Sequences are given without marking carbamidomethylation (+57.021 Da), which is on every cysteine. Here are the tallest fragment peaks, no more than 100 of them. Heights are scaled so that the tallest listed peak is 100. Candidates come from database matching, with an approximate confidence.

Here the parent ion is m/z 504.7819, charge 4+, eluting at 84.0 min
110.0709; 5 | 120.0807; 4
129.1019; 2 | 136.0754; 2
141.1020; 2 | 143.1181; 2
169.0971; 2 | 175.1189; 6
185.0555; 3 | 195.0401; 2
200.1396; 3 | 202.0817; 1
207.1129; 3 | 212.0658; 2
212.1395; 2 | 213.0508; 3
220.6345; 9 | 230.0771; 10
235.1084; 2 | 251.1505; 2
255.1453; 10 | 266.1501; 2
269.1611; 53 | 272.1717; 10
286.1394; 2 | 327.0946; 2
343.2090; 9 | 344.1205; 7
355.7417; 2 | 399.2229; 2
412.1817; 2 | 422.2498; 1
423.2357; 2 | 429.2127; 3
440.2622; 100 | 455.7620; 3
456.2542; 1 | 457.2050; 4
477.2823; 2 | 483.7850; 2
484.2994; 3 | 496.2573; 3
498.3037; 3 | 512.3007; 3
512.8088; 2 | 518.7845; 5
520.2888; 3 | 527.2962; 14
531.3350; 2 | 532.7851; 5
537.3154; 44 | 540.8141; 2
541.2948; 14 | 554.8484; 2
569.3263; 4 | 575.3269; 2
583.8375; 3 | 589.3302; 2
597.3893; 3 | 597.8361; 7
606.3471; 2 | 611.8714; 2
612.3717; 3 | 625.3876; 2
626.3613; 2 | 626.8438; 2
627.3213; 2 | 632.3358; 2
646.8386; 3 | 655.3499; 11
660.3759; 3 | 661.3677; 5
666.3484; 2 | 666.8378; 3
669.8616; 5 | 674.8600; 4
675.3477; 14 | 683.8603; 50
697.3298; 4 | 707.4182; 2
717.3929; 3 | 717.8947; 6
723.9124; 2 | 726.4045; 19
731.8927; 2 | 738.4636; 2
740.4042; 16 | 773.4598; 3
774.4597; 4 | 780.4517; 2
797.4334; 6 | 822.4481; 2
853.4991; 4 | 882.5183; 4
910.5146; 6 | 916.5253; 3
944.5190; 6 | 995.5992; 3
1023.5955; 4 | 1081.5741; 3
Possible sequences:
1. DNNLLGK[+42.0470]FHLDGIPPAPR	0.85
Theoretical neutral mass: 2015.0952 Da | Mass error: +1.6 ppm | Matched intensity: 71% | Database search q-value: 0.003 | Source protein: Heat shock protein HSP70 (HSP70, A0A125YXI9) | Position in protein: 454-471 | Protein's organism: Toxoplasma gondii
Labelled peaks: 110.07 = imm H, 120.08 = imm F, 141.10 = internal PA-CO, 169.10 = internal PA, 175.12 = y1, 202.08 = a2, 212.07 = b2-H2O, 213.05 = b2-NH3, 220.63 = y4++, 230.08 = b2, 251.15 = internal HL, 255.15 = y2-NH3, 266.15 = internal PPA, 269.16 = y5++, 272.17 = y2, 286.14 = internal LDG, 327.09 = b3-NH3, 343.21 = y3, 344.12 = b3, 399.22 = internal LDGI, 422.25 = y4-H2O, 423.24 = y4-NH3, 429.21 = a4, 440.26 = y4, 457.21 = b4, 512.30 = internal GK[+42.0470]FH, 520.29 = y5-NH3, 532.79 = b9-NH3++, 537.32 = y5, 541.29 = b9++, 597.84 = b10++, 646.84 = b11-NH3++, 655.35 = b11++, 674.86 = b12-H2O++, 675.35 = b12-NH3++, 683.86 = b12++, 707.42 = y7, 723.91 = y13++, 731.89 = b13-NH3++, 740.40 = b13++, 780.45 = y14++, 822.45 = y8, 916.53 = a8, 944.52 = b8, 1081.57 = b9

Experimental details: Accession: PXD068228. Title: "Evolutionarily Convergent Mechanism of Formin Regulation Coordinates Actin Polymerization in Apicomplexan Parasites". The biological material was derived from Toxoplasma gondii ME49. The sample: strain: ME49; extract: in-gel tryptic digest. Digestion: trypsin. For these measurements the instrument was Orbitrap Eclipse.